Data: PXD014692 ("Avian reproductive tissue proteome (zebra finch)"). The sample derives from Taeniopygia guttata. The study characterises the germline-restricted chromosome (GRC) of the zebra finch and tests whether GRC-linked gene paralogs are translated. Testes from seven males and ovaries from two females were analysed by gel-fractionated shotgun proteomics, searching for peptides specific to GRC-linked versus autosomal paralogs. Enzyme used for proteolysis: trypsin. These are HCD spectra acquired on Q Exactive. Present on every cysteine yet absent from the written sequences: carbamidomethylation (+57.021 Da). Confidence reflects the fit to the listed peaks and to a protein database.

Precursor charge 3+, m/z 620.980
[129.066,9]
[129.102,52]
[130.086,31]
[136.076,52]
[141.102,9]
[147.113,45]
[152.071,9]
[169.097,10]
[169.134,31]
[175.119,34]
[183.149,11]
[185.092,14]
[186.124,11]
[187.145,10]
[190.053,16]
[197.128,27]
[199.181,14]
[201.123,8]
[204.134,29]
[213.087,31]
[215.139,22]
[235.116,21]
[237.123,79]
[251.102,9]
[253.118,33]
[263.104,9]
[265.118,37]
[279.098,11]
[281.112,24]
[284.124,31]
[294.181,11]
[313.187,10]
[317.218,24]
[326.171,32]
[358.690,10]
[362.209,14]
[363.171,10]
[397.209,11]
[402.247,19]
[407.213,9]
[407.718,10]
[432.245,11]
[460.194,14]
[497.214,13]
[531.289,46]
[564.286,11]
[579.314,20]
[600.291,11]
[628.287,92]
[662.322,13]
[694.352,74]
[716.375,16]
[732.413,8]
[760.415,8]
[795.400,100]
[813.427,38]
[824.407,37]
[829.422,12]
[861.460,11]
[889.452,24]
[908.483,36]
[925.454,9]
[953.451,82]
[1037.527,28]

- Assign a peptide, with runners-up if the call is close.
  (ac)-M(ox)NRPAPVEITYENLR, very strong

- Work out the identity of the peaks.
  175.12 = y1, 402.25 = y3, 531.29 = y4, 694.35 = y5, 795.40 = y6, 908.48 = y7, 1037.53 = y8, 190.05 = b1, 460.19 = b3, 628.29 = b5, 363.17 = b6++, 824.41 = b7, 953.45 = b8, 564.29 = b5-CH4SO, 760.42 = b7-CH4SO, 889.45 = b8-CH4SO, 600.29 = a5, 925.45 = a8, 326.17 = internal-PVE, 397.21 = internal-APVE, 136.08 = imm(Y)

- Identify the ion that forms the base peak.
  That's y6 at m/z 795.400, in other words the last 6 residues (TYENLR), charge 1+.

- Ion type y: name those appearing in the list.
  y1, y3, y4, y5, y6, y7 and y8.

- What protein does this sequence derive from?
  Protein tyrosine phosphatase 4A2 (PTP4A2, A0A674HQS0), residues 1 to 15.